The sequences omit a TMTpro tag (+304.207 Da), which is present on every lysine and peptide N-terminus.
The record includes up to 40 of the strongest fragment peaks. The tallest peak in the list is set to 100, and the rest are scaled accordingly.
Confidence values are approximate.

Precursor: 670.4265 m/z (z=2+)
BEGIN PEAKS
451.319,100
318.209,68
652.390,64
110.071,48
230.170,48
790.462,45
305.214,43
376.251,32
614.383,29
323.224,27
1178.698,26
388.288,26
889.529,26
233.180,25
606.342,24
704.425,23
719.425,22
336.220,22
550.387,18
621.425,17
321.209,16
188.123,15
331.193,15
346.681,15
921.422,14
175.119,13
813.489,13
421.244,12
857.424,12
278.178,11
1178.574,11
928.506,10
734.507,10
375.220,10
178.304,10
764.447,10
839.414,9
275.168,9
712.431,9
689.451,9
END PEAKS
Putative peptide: ATELAVK - 99%
Formula: C48[13C]14H108N10[15N]4O17 | Theoretical neutral mass: 1338.8368 Da | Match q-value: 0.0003 | Source protein: NF-kappa-B-repressing factor (Nkrf, Q8BY02) | Location: 266-272 | Organism: Mus musculus | Measured neutral mass: 1338.838 Da
Fragment assignments:
cleaved tag 305.21
b1 376.25
y1 451.32
y2 550.39
b3 606.34
y3 621.43
b4 719.43
y4 734.51
b5 790.46
b6 889.53

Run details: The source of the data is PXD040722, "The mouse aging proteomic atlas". The sample analysed here came from Mus musculus. Digestion of the proteins employed trypsin. These spectra were measured on Orbitrap Fusion Lumos.